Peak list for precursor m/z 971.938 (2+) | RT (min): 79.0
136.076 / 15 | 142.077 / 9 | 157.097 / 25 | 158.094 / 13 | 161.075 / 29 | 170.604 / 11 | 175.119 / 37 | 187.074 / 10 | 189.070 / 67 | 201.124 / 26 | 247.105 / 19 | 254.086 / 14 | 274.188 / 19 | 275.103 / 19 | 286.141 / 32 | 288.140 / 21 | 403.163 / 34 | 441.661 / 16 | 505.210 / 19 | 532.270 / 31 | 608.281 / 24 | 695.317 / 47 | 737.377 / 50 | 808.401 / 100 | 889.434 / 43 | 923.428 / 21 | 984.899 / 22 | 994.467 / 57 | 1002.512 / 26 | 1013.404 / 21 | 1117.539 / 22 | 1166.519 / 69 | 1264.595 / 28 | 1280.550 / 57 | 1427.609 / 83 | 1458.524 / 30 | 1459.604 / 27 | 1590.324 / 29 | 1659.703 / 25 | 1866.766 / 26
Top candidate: GMVDIFNGDADLSGMTGSR (99%)
PTMs: none
Chemical formula: C79H127N23O30S2
Explained intensity: 54%
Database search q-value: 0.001
Precursor neutral mass: 1941.861 Da
Specificity: one end was not made by the enzyme
Fragment ions:
136.076 / 15 = none | 142.077 / 9 = none | 157.097 / 25 = none | 158.094 / 13 = y1-NH3 | 161.075 / 29 = a2 | 170.604 / 11 = none | 175.119 / 37 = y1 | 187.074 / 10 = none | 189.070 / 67 = b2 | 201.124 / 26 = int. LS | 247.105 / 19 = none | 254.086 / 14 = none | 274.188 / 19 = none | 275.103 / 19 = none | 286.141 / 32 = none | 288.140 / 21 = b3 | 403.163 / 34 = b4 | 441.661 / 16 = none | 505.210 / 19 = none | 532.270 / 31 = none | 608.281 / 24 = y6 | 695.317 / 47 = y7 | 737.377 / 50 = none | 808.401 / 100 = y8 | 889.434 / 43 = none | 923.428 / 21 = y9 | 984.899 / 22 = none | 994.467 / 57 = y10 | 1002.512 / 26 = none | 1013.404 / 21 = none | 1117.539 / 22 = none | 1166.519 / 69 = y12 | 1264.595 / 28 = none | 1280.550 / 57 = y13 | 1427.609 / 83 = y14 | 1458.524 / 30 = none | 1459.604 / 27 = none | 1590.324 / 29 = none | 1659.703 / 25 = none | 1866.766 / 26 = none

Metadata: Sample details: organism: Schmidingerella; strain: SPMC 176; material: shells; medium: artificial seawater with f/2 medium, fed Heterocapsa triquetra and Isochrysis galbana; extract: proteinase K then trypsin digest. Enzyme: trypsin. Run on Q Exactive, fragmented with HCD.